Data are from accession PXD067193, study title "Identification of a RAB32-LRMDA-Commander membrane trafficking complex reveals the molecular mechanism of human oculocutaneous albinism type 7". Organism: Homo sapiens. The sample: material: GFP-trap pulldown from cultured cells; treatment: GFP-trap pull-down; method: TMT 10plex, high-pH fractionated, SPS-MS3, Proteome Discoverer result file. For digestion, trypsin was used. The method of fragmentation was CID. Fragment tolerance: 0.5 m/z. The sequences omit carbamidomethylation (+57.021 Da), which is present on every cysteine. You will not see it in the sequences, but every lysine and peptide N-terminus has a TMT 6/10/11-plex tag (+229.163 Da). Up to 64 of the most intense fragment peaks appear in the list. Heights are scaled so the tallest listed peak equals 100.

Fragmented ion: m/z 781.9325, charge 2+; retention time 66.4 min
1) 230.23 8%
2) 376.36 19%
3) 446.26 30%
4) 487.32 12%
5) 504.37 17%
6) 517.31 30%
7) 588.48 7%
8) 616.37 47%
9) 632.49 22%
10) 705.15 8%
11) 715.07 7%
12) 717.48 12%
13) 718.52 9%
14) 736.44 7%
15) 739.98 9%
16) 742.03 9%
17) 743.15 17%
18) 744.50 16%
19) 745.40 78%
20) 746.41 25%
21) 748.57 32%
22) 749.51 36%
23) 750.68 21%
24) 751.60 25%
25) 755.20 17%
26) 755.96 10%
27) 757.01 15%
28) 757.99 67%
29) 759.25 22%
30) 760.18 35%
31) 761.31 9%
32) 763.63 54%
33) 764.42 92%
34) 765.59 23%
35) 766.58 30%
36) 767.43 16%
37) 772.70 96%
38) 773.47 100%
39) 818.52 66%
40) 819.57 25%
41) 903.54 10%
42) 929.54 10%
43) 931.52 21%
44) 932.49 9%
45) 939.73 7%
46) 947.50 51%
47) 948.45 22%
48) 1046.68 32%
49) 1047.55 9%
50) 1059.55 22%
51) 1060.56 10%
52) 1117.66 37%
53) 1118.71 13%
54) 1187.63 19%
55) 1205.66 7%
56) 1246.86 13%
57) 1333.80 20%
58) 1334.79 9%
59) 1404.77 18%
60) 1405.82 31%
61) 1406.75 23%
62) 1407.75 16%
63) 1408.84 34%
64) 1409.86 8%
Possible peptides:
  SEAVEWQQK (confident, 99%)
Chemical formula: C64[13C]8H113N15[15N]2O21
Theoretical neutral mass: 1561.8506 Da
Precursor mass error: -0.1 ppm
Explained intensity: 45%
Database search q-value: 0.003
Protein: Moesin (MSN, P26038)
Protein positions: 440-448
Observed mass: 1561.850 Da
Termini: one end was not made by the enzyme
Ions assigned: 376.36 = y1+ | 504.37 = y2+ | 632.49 = y3+ | 818.52 = y4+ | 947.50 = y5+ | 1046.68 = y6+ | 1117.66 = y7+ | 446.26 = b2+ | 517.31 = b3+ | 616.37 = b4+ | 745.40 = b5+ | 931.52 = b6+ | 1059.55 = b7+ | 1187.63 = b8+ | 487.32 = y2-NH3+ | 929.54 = y5-H2O+ | 588.48 = a4+ | 903.54 = a6+ | 772.70 = precursor-H2O++ | 746.41 = b5+ isotope | 819.57 = y4+ isotope | 932.49 = b6+ isotope | 948.45 = y5+ isotope | 1047.55 = y6+ isotope | 1060.56 = b7+ isotope | 1118.71 = y7+ isotope